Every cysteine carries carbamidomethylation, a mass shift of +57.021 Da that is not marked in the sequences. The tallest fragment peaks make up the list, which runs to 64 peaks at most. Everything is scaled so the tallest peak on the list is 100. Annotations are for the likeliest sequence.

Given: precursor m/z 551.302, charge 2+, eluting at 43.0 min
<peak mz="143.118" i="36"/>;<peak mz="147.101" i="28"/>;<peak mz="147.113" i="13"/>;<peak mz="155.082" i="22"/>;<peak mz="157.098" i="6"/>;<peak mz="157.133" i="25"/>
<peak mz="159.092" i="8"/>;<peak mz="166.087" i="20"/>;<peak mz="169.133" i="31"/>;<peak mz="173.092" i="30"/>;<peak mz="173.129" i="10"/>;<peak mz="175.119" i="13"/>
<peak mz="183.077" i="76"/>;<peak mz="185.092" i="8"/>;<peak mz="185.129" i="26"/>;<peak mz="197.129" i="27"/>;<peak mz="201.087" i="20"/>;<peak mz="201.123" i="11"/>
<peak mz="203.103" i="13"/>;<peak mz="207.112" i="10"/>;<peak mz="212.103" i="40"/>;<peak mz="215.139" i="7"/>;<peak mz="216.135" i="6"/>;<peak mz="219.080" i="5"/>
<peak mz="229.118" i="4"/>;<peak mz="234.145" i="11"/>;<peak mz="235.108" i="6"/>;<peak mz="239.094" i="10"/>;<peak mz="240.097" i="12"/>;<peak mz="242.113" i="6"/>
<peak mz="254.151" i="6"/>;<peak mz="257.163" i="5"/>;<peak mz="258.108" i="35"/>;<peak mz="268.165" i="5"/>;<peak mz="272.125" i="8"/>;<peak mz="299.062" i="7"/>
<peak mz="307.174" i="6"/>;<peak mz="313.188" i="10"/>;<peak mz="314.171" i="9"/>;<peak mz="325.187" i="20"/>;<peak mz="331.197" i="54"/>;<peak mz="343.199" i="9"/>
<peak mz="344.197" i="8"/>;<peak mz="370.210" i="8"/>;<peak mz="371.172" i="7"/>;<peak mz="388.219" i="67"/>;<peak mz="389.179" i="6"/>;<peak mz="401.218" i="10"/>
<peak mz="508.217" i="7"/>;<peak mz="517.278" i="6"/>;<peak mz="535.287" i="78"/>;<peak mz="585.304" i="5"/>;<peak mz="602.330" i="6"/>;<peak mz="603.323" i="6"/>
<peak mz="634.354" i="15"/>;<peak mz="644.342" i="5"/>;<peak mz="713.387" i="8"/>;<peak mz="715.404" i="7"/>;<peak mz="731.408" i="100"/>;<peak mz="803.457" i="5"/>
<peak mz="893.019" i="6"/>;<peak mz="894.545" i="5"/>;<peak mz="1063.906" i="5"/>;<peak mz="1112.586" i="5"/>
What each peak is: y1 +K 147.113, y2 +S 234.145, y3 +P 331.197, y4 +G 388.219, y5 +F 535.287, y6 +V 634.354, y7 +P 731.408, b2 +EA 201.087, b3 +G 258.108, y2-H2O 216.135, y3-H2O 313.188, y3-NH3 314.171, y4-H2O 370.210, y5-H2O 517.278, b2-H2O 183.077, b3-H2O 240.097, a2 173.092, GP internal 155.082, PS-CO internal 157.098, PV-CO internal 169.133, PS internal 185.092, PV internal 197.129, GPS internal 242.113, GIP internal 268.165, PVF internal 344.197, FGPS internal 389.179, PVFG internal 401.218, PVFGPS internal 585.304
ID: EAGIPVFGPSK
How sure: 99%
Mods: none; Chemical formula: C51H80N12O15; Cleavages seen: 9 of 10; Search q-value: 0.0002; From protein: Bifunctional purine biosynthetic protein ADE1 (MMYC01_206580, A0A175W0D7); Location: 90-100; Organism: Madurella mycetomatis; Measured neutral mass: 1100.589 Da; Residues whose order the peaks leave open: E1-A2

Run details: Derived from Madurella mycetomatis. Recorded for this sample: strain: MM55; material: mycelia; treatment: iron limitation; time: 7 days; medium: iron-deplete yeast nitrogen base with glucose and glutamine, pH 6.5; extract: SDS lysate, FASP tryptic digest. Proteins were digested with trypsin. MS instrument: Q Exactive | fragmentation: HCD.